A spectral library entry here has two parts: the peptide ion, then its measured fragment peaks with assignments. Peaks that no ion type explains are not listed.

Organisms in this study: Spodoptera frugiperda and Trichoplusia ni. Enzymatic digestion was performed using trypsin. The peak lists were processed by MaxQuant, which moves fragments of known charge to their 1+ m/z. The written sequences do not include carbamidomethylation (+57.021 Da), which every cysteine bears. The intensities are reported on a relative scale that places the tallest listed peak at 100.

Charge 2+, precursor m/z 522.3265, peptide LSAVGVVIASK
129.10|67 = y1-H2O;130.09|25 = y1-NH3;147.11|48 = y1;173.13|58 = a2;
183.11|86 = b2-H2O;201.12|45 = b2;234.14|30 = y2;254.15|100 = b3-H2O;
256.17|55 = internal VGV;272.16|23 = b3;305.18|48 = y3;327.20|29 = internal AVGV;
369.25|16 = internal GVVI;418.27|44 = y4;517.33|30 = y5;673.42|95 = y7;
772.49|28 = y8;843.53|29 = y9;930.56|27 = y10
Confidence: almost certain

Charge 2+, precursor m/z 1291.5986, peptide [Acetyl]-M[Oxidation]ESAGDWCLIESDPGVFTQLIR
159.09|3 = imm(W);175.12|13 = y1;190.05|16 = b1;255.10|2 = b2-CH4SO;
270.11|3 = internal DPG;288.20|4 = y2;319.09|6 = b2;331.12|3 = internal SAGD;
347.12|2 = internal WC;388.12|8 = b3-H2O;401.29|4 = y3;406.13|6 = b3;
459.16|27 = b4-H2O;477.16|7 = b4;529.34|3 = y4;534.18|4 = b5;
585.22|2 = b6-CH4SO;630.39|7 = y5;631.20|3 = b6-H2O;649.21|10 = b6;
771.29|3 = b7-CH4SO;777.46|17 = y6;835.29|8 = b7;995.32|2 = b8;
1013.58|3 = y9-NH3;1030.60|100 = y9;1145.63|6 = y10;1232.66|12 = y11;
1343.70|3 = y12-H2O;1361.70|22 = y12;1474.79|10 = y13;1587.88|3 = y14;
1747.90|4 = y15
Confidence: almost certain

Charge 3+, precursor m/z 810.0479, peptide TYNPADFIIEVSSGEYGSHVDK
110.07|8 = imm(H);120.08|42 = imm(F);129.10|9 = y1-H2O;136.08|25 = imm(Y);
147.11|8 = y1;237.12|100 = a2;265.12|25 = b2;278.11|8 = internal YN;
284.12|24 = internal PAD;398.17|7 = internal NPAD;403.20|11 = y7 2+;431.19|21 = internal PADF;
498.27|9 = y4;544.28|13 = internal PADFI;642.31|11 = y6;805.39|10 = y7;
991.45|11 = y9;1017.51|11 = b9-H2O;1078.48|14 = y10;1165.51|34 = y11;
1264.57|13 = y12;1393.63|9 = y13;1506.71|15 = y14
Confidence: almost certain